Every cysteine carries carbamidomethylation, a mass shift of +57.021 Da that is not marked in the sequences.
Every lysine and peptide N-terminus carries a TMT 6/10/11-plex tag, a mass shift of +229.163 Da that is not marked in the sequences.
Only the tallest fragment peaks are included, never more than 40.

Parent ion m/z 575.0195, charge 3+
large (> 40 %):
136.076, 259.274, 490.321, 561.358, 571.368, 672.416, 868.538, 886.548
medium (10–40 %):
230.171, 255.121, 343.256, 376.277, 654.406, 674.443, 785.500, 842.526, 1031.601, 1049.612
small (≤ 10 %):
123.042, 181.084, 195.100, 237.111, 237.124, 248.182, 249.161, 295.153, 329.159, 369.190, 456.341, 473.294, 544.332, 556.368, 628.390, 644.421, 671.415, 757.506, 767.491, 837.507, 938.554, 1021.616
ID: LLDTITYIANK
Probability: 99%
Molecular formula: C74[13C]8H137N15[15N]2O22
Mass error: +1.9 ppm
Matched intensity: 81%
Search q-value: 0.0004
Species: Bacillus subtilis
Observed mass: 1722.037 Da
Annotated peaks: 136.076 (immonium Y) | 230.171 (tag ion) | 343.256 (b(1)) | 376.277 (y(1)) | 456.341 (b(2)) | 473.294 (y(2)-NH3) | 490.321 (y(2)) | 544.332 (y(3)-NH3) | 561.358 (y(3)) | 571.368 (b(3)) | 644.421 (a(4)) | 654.406 (b(4)-H2O) | 672.416 (b(4)) | 674.443 (y(4)) | 757.506 (a(5)) | 767.491 (b(5)-H2O) | 785.500 (b(5)) | 837.507 (y(5)) | 868.538 (b(6)-H2O) | 886.548 (b(6)) | 938.554 (y(6)) | 1021.616 (a(7)) | 1031.601 (b(7)-H2O) | 1049.612 (b(7))

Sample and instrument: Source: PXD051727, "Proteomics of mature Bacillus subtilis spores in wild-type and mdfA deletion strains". Organism of origin: Bacillus subtilis PY79. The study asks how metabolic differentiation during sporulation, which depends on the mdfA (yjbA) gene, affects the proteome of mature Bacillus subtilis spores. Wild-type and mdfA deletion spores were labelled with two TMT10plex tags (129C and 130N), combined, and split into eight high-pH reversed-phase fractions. Sample details: strain: PY79; material: mature spores; extract: high pH reversed-phase peptide fraction; fraction: 7. Proteolysis was carried out with trypsin. Mass spectrometer used: Orbitrap Fusion.